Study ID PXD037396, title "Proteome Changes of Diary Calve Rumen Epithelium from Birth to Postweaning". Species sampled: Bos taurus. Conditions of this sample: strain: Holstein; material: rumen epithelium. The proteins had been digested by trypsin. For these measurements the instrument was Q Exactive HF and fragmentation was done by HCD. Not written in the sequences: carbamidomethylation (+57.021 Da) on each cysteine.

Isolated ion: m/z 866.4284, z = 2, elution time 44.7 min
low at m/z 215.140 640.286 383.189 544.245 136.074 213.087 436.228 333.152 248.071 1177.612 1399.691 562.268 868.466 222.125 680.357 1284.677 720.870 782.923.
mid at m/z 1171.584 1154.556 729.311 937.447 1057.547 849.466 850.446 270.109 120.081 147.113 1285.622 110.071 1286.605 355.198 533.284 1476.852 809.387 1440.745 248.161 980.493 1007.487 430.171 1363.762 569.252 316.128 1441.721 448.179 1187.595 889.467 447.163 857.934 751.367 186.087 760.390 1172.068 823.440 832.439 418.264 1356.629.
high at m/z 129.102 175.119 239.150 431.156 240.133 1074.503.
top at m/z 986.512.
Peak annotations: [(986.512, "y10"), (129.102, "y1-H2O"), (431.156, "b4-NH3"), (1171.584, "y12"), (1154.556, "y12-NH3"), (729.311, "b7-NH3"), (1057.547, "y11"), (120.081, "immonium F"), (147.113, "y1"), (533.284, "y5"), (430.171, "b4-H2O"), (569.252, "int(PGGEID)"), (316.128, "b3-NH3"), (448.179, "b4"), (889.467, "y9"), (857.934, "precursor-NH3^2+"), (186.087, "b2"), (832.439, "y8"), (418.264, "y4"), (544.245, "b5-NH3"), (436.228, "y9-H2O^2+"), (333.152, "b3"), (1399.691, "y14"), (1284.677, "y13")]
Match: QGFDLNAPGGEIDASLK 99%
Modifications: none
Elemental formula: C75H118N20O27
Calculated mass: 1730.8475 Da
Mass error: -3.0 ppm
Explained intensity: 44%
Protein match: AHNAK nucleoprotein (AHNAK, A0A3Q1NE82)
Species: Bos taurus
Observed mass: 1730.842 Da
Stretches of unproven order: Q1-G2, G10-I12, A14-L16